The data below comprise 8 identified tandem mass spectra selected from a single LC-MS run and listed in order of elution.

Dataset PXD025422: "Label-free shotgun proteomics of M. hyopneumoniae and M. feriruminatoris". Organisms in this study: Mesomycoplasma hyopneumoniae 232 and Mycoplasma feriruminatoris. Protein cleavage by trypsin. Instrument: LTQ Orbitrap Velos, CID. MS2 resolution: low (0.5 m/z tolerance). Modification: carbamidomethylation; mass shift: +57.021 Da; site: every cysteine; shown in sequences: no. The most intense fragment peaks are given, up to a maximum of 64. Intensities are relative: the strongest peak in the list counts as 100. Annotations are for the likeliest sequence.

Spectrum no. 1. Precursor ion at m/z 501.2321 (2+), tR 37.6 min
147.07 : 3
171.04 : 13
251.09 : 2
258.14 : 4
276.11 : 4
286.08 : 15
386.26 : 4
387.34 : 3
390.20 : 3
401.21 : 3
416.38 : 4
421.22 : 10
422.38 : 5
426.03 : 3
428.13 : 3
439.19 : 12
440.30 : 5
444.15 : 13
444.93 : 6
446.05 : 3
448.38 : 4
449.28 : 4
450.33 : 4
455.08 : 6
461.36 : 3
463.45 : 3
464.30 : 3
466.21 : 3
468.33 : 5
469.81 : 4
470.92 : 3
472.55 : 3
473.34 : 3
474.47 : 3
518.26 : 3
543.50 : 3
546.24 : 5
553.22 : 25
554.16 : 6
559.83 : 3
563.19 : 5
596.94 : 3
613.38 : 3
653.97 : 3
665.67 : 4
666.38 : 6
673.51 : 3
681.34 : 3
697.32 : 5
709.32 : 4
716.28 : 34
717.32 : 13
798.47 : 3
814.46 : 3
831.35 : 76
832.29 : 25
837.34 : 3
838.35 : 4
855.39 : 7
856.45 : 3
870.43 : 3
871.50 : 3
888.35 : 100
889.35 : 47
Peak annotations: {"y1+ +K": 147.07, "y2+ +E": 276.11, "y3+ +Y": 439.19, "y4+ +N": 553.22, "y5+ +Y": 716.28, "y6+ +D": 831.35, "y7+ +G": 888.35, "b2+ +LG": 171.04, "b3+ +D": 286.08, "b4+ +Y": 449.28, "b5+ +N": 563.19, "b7+ +YE": 855.39, "b5-NH3+": 546.24, "b6-NH3+": 709.32, "b7-H2O+": 837.34, "b7-NH3+": 838.35, "y3-H2O+ or a4+": 421.22, "y4+ 13C": 554.16, "y5+ 13C": 717.32, "y6+ 13C": 832.29, "b7+ 13C": 856.45, "y7+ 13C": 889.35}
Plausible peptides:
* LGDYNYEK | 99%
Theoretical neutral mass: 1000.4502 Da
Bond coverage: 7 of 7
Observed mass: 1000.450 Da

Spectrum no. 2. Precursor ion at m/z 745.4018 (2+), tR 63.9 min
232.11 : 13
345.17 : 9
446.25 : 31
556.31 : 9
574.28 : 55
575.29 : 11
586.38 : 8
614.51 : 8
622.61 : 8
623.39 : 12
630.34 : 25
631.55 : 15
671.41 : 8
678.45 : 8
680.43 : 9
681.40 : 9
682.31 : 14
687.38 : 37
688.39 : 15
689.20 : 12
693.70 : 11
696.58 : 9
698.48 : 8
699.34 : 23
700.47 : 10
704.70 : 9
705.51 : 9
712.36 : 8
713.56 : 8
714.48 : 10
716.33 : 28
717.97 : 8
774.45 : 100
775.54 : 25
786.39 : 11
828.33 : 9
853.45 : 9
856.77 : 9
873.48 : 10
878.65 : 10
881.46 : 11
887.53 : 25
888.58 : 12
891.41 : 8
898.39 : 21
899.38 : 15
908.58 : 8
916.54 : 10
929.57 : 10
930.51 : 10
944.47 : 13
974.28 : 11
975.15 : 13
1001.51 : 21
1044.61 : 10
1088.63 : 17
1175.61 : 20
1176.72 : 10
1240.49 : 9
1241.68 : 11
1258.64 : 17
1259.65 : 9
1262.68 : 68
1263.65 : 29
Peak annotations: {"y2+ +GR": 232.11, "y3+ +I": 345.17, "y4+ +T": 446.25, "y5+ +Q": 574.28, "y6+ +I": 687.38, "y7+ +S": 774.45, "y8+ +L": 887.53, "y9+ +N": 1001.51, "y10+ +S": 1088.63, "y11+ +S": 1175.61, "y12+ +S": 1262.68, "b7+": 716.33, "b9+ +SI": 916.54, "b10+ +Q": 1044.61, "b12+ +TI": 1258.64, "y5-H2O+": 556.31, "b6-NH3+": 586.38, "b7-H2O+": 698.48, "b7-NH3+": 699.34, "b8-NH3+": 786.39, "b9-H2O+": 898.39, "b12-NH3+": 1241.68, "y6+ 13C": 688.39, "b7-NH3+ 13C": 700.47, "y7+ 13C": 775.54, "y8+ 13C": 888.58, "y11+ 13C": 1176.72, "b12+ 13C": 1259.65, "y12+ 13C": 1263.65}
Plausible peptides:
* NISSSNLSIQTIGR | 99%
Theoretical neutral mass: 1488.7896 Da
Bond coverage: 11 of 13
Observed mass: 1488.789 Da

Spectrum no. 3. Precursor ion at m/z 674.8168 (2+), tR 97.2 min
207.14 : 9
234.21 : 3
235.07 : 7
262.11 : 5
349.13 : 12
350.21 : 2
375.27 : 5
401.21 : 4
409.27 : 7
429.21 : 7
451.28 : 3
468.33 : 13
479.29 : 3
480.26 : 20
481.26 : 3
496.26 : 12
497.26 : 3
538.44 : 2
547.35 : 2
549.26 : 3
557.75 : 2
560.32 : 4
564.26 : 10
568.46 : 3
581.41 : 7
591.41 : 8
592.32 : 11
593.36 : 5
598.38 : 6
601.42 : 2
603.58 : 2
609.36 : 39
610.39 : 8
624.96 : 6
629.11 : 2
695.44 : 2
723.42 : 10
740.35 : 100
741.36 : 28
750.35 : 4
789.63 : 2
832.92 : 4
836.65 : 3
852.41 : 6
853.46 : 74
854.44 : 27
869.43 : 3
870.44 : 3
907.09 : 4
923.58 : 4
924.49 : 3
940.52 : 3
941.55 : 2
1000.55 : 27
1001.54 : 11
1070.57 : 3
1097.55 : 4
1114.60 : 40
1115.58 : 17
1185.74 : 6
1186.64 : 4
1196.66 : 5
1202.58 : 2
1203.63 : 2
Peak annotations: {"y2+ +DK": 262.11, "y3+ +F": 409.27, "y4+ +A": 480.26, "y5+ +E": 609.36, "y6+ +M": 740.35, "y7+ +L": 853.46, "y8+ +F": 1000.55, "y9+ +N": 1114.60, "b2+ +YA": 235.07, "b3+ +N": 349.13, "b4+ +F": 496.26, "b7+ +LME": 869.43, "b8+ +A": 940.52, "b10+ +FD": 1202.58, "y9-NH3+": 1097.55, "b4-NH3+": 479.29, "b7-NH3+": 852.41, "b9-NH3+": 1070.57, "a2+": 207.14, "a4+": 468.33, "b5-NH3+ or y5-NH3+": 592.32, "b6-NH3+ or y6-NH3+": 723.42, "b3+ 13C": 350.21, "y4+ 13C": 481.26, "b4+ 13C": 497.26, "y5+ 13C": 610.39, "y6+ 13C": 741.36, "y7+ 13C": 854.44, "b8+ 13C": 941.55, "y8+ 13C": 1001.54, "y9+ 13C": 1115.58}
Plausible peptides:
* YANFLMEAFDK | 99%
Theoretical neutral mass: 1347.6169 Da
Bond coverage: 9 of 10
Observed mass: 1347.619 Da

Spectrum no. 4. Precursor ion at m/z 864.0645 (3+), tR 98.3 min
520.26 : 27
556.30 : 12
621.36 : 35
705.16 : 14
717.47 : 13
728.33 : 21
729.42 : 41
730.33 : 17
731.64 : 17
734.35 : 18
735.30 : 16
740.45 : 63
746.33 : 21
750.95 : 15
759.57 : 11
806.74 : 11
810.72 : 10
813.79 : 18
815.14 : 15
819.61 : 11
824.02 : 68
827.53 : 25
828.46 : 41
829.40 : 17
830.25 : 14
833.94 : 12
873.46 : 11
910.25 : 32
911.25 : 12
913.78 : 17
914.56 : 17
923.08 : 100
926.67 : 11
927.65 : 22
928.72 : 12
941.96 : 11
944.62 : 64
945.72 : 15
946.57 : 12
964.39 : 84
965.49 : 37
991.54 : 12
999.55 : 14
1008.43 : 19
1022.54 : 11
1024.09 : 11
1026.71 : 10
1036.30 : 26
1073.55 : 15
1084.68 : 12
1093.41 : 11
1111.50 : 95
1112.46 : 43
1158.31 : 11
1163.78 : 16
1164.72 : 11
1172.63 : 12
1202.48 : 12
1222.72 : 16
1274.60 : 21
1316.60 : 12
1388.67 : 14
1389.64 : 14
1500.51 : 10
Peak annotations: {"y4+": 520.26, "y5+ +T": 621.36, "y6+ +L": 734.35, "y8+ +DD": 964.39, "y9+ +F": 1111.50, "y9++": 556.30, "y10+ +Y": 1274.60, "y11+ +N": 1388.67, "y12++ +E": 759.57, "y13++ +E": 824.02, "y14++ +V": 873.46, "y15++ +V": 923.08, "y20++": 1172.63, "b7+": 746.33, "b9+ +VV": 944.62, "b10+ +E": 1073.55, "b12+ +EN": 1316.60, "b13++ +Y": 740.45, "b18++": 1036.30, "b20++ +DE": 1158.31, "b21++ +E": 1222.72, "b7-NH3+": 729.42, "b8-H2O+": 827.53, "b8-NH3+": 828.46, "b19-H2O++": 1084.68, "b19++ or y9-H2O+": 1093.41, "b7-NH3+ 13C": 730.33, "b8-NH3+ 13C": 829.40, "b9+ 13C": 945.72, "y8+ 13C": 965.49, "y9+ 13C": 1112.46, "y11+ 13C": 1389.64}
Plausible peptides:
* VFNTNGIVVEENYFDDLTDEEK | 99%
Theoretical neutral mass: 2589.1759 Da
Bond coverage: 14 of 21
Observed mass: 2589.172 Da

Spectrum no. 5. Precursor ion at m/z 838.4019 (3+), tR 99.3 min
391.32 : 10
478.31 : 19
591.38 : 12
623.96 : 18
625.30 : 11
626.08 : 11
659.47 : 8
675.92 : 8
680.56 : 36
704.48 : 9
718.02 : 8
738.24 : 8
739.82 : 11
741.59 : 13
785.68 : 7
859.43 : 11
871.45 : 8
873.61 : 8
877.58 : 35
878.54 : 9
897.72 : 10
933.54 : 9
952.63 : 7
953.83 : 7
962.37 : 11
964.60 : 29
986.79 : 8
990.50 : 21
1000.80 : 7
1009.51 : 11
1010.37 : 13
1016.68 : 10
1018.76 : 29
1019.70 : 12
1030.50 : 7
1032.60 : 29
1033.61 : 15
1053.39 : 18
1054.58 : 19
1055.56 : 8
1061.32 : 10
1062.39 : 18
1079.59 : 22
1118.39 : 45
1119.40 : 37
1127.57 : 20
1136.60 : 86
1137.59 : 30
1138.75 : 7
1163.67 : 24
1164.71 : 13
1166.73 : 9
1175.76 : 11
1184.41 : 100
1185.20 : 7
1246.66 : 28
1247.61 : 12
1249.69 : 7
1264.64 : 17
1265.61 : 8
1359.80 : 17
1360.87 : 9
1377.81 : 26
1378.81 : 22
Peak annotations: {"y3+ +MLK": 391.32, "y4+ +S": 478.31, "y8+": 877.58, "y9+ +S": 964.60, "y10+ +D": 1079.59, "y11+ +G": 1136.60, "y12+ +I": 1249.69, "y12++": 625.30, "y13++ +T": 675.92, "y14++ +M": 741.59, "b6+": 704.48, "b8+ +DN": 933.54, "b9+ +V": 1032.60, "b10+ +M": 1163.67, "b11+ +T": 1264.64, "b12+ +I": 1377.81, "b13++ +G": 718.02, "b19++": 1018.76, "b22++ +SML": 1184.41, "b11-H2O+": 1246.66, "b11-H2O++": 623.96, "b12-H2O++": 680.56, "b19-H2O++": 1009.51, "b5+ or y5+": 591.38, "y18++ or b18++": 962.37, "y21-H2O++ or b21-H2O++": 1118.39, "y8+ 13C": 878.54, "b9+ 13C": 1033.61, "y11+ 13C": 1137.59, "b10+ 13C": 1164.71, "b11-H2O+ 13C": 1247.61, "b11+ 13C": 1265.61, "b12+ 13C": 1378.81}
Plausible peptides:
* IFQSDLDNVMTIGDSGNDLSMLK | 99%
Theoretical neutral mass: 2512.1825 Da
Bond coverage: 12 of 22
Observed mass: 2512.184 Da

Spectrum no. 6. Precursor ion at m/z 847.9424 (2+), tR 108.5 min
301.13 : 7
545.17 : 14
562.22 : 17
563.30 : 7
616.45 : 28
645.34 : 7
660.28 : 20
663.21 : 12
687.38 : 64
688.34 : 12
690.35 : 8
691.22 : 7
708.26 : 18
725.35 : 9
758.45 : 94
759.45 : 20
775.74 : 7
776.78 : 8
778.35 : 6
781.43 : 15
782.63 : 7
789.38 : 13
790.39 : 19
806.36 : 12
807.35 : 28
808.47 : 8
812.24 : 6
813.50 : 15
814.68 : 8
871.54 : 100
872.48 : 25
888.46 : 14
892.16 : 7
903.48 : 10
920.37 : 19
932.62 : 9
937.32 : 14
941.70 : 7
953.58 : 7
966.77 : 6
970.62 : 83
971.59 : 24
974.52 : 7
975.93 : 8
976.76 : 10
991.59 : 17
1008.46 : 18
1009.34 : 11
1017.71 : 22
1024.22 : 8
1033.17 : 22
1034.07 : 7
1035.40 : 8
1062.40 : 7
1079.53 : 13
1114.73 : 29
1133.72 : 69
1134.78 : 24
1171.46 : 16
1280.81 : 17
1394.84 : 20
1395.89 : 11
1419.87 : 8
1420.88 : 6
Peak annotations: {"y5+": 616.45, "y6+ +A": 687.38, "y7+ +A": 758.45, "y8+ +L": 871.54, "y9+ +V": 970.62, "y10+ +Y": 1133.72, "y11+ +F": 1280.81, "y12+ +N": 1394.84, "b3+ +NGE": 301.13, "b5+ +NF": 562.22, "b6+ +Y": 725.35, "b8+ +VL": 937.32, "b9+ +A": 1008.46, "b10+ +A": 1079.53, "b13+ +NLL": 1419.87, "y9-NH3+": 953.58, "b5-NH3+": 545.17, "b6-NH3+": 708.26, "b7-H2O+": 806.36, "b7-NH3+": 807.35, "b8-NH3+": 920.37, "b10-NH3+": 1062.40, "b5+ 13C": 563.30, "y6+ 13C": 688.34, "y7+ 13C": 759.45, "b7-NH3+ 13C": 808.47, "y8+ 13C": 872.48, "y9+ 13C": 971.59, "b9+ 13C": 1009.34, "y10+ 13C": 1134.78, "y12+ 13C": 1395.89, "b13+ 13C": 1420.88}
Plausible peptides:
* NGENFYVLAANLLEK | 99%
Theoretical neutral mass: 1693.8675 Da
Bond coverage: 9 of 14
Observed mass: 1693.870 Da

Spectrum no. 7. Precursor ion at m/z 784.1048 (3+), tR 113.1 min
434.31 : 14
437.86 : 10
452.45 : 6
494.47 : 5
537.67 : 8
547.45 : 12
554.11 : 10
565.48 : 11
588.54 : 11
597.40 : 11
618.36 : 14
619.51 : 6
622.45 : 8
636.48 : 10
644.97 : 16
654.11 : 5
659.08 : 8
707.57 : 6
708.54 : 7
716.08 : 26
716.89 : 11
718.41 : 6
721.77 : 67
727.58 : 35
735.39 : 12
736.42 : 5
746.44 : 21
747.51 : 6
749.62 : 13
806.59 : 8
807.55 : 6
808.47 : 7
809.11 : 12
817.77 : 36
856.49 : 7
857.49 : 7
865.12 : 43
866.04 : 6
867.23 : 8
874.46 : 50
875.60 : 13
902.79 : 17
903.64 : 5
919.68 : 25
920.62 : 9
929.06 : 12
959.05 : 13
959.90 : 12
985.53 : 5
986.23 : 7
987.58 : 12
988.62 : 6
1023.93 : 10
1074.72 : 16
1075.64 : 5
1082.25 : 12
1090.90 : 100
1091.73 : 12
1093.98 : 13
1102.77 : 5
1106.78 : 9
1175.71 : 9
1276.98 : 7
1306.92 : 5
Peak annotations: {"y4+": 434.31, "y5+ +I": 547.45, "y6+ +A": 618.36, "y7+ +Q": 746.44, "y8+ +Q": 874.46, "y8++": 437.86, "y9+ +I": 987.58, "y10+ +S": 1074.72, "y12++ +NQ": 659.08, "y15++ +ALD": 808.47, "y16++ +I": 865.12, "y17++ +Q": 929.06, "y18++ +L": 985.53, "y20++ +PL": 1090.90, "b6+": 622.45, "b7+ +I": 735.39, "b8+ +A": 806.59, "b9+ +L": 919.68, "b16++": 867.23, "b17++ +A": 902.79, "b18++ +I": 959.05, "b19++ +E": 1023.93, "b21++ +SA": 1102.77, "y8-NH3+": 857.49, "b7-NH3+": 718.41, "y6+ 13C": 619.51, "b7+ 13C": 736.42, "y7+ 13C": 747.51, "y8+ 13C": 875.60, "b9+ 13C": 920.62, "y9+ 13C": 988.62, "y10+ 13C": 1075.64}
Plausible peptides:
* AVPLLQIALDNQSIQQAIESAK | 99%
Theoretical neutral mass: 2349.2904 Da
Bond coverage: 17 of 21
Observed mass: 2349.293 Da

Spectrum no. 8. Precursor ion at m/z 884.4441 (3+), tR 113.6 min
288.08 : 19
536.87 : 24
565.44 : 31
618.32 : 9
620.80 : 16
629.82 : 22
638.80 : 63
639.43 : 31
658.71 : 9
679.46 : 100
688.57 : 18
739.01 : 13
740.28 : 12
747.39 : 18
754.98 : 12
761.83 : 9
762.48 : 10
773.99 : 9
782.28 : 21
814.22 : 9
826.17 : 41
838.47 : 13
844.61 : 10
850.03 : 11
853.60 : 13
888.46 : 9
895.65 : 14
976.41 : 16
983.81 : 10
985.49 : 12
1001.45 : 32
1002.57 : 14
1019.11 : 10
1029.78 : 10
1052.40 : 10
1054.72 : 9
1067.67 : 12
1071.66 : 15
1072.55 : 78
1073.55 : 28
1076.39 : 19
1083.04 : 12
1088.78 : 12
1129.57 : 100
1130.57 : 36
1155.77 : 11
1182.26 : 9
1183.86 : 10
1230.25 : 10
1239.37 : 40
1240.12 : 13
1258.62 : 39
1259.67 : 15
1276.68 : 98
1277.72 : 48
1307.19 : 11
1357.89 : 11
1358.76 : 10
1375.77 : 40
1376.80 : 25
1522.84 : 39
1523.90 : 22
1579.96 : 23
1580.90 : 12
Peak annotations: {"y5+": 618.32, "y6+ +E": 747.39, "y9+ +PID": 1072.55, "y9++": 536.87, "y10+ +G": 1129.57, "y10++": 565.44, "y11+ +F": 1276.68, "y13++ +TV": 739.01, "y15++ +SS": 826.17, "b8+": 888.46, "b9+ +L": 1001.45, "b12++ +SST": 638.80, "b14+ +VF": 1522.84, "b14++": 761.83, "b15+ +G": 1579.96, "b17++ +PI": 895.65, "b23++": 1239.37, "b10-NH3+": 1071.66, "b23-H2O++": 1230.25, "b13-H2O++ or y12-H2O++": 679.46, "y12++ or b13++": 688.57, "y11-H2O+ or b12-H2O+": 1258.62, "y12+ or b13+": 1375.77, "b9+ 13C": 1002.57, "y9+ 13C": 1073.55, "y10+ 13C": 1130.57, "y11+ 13C": 1277.72, "b14+ 13C": 1523.90, "b15+ 13C": 1580.90}
Plausible peptides:
* FLDIDGNLLSSTVFGPIDETNDIR | 90%
Theoretical neutral mass: 2650.3126 Da
Bond coverage: 11 of 23
Observed mass: 2650.310 Da